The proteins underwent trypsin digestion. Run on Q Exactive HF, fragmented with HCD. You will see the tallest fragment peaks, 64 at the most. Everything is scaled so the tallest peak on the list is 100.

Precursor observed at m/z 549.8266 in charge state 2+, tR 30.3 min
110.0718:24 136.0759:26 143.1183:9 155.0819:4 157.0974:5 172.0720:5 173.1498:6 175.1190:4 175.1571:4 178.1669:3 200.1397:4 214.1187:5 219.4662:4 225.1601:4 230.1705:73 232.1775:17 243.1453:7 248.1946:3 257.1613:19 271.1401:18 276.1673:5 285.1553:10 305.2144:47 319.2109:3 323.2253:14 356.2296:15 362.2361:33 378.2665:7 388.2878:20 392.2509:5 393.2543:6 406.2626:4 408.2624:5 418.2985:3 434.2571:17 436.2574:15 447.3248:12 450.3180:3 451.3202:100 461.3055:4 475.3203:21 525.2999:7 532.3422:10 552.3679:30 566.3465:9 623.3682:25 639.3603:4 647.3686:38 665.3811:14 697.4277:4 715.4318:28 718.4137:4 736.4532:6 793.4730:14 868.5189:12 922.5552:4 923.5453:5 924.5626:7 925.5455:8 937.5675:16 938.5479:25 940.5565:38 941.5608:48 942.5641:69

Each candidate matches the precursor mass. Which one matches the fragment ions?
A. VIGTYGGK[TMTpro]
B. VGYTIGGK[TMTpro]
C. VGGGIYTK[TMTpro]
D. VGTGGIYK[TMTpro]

Choice C, VGGGIYTK[TMTpro]. Matches (b and y ions) = 1 for A, 3 for B, 7 for C and 3 for D.

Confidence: secure
Fragment annotation: Imm-Y = 136.08, b2 = 157.10, internal-GGG = 172.07, b3 = 214.12, a4 = 243.15, b4 = 271.14, internal-GGGI = 285.16, cleaved tag = 305.21, y1 = 451.32, y2 = 552.37, y3-H2O = 697.43, y3 = 715.43, y6 = 942.56